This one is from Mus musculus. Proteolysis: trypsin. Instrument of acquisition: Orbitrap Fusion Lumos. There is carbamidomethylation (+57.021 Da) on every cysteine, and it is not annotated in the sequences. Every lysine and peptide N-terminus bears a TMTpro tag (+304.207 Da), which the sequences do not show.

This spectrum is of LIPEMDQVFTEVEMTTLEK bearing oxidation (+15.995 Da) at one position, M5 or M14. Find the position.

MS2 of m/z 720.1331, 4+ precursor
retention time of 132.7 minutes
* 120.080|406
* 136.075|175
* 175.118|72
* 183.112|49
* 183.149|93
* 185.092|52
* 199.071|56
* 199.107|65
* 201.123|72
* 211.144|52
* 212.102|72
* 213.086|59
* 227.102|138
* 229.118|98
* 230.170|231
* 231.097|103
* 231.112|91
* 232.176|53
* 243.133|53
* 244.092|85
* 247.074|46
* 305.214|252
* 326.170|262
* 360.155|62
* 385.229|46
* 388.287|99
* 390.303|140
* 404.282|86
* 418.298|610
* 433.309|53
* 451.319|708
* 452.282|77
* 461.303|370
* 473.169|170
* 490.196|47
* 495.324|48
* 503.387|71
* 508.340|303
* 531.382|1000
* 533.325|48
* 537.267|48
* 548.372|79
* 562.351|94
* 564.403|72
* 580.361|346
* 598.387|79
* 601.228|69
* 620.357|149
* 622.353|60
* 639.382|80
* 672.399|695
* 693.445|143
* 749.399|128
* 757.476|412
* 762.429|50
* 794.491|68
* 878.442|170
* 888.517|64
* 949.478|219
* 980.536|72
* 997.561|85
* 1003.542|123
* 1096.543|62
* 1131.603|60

The answer is M14, corresponding to LIPEMDQVFTEVEM(ox)TTLEK. Checked against b(5) at 888.517, b(6) at 1003.542 and b(7) at 1131.603: M14 fits, no fit for M5.

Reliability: 0.99
Ion assignments: imm. F = 120.080, internal IP-CO = 183.149, internal PE-CO = 199.107, internal EV-CO = 201.123, internal IP = 211.144, internal TE-H2O = 213.086, internal PE = 227.102, internal EV = 229.118, internal TE = 231.097, internal LE = 243.133, internal DQ = 244.092, internal MD = 247.074, cleaved tag = 305.214, a(1) = 390.303, b(1) = 418.298, y(1)-H2O = 433.309, y(1) = 451.319, internal PEMD = 473.169, a(2) = 503.387, b(2) = 531.382, y(2)-H2O = 562.351, y(2) = 580.361, internal PEMDQ = 601.228, y(3) = 693.445, b(4) = 757.476, y(4) = 794.491, b(5) = 888.517, b(6) = 1003.542, b(7) = 1131.603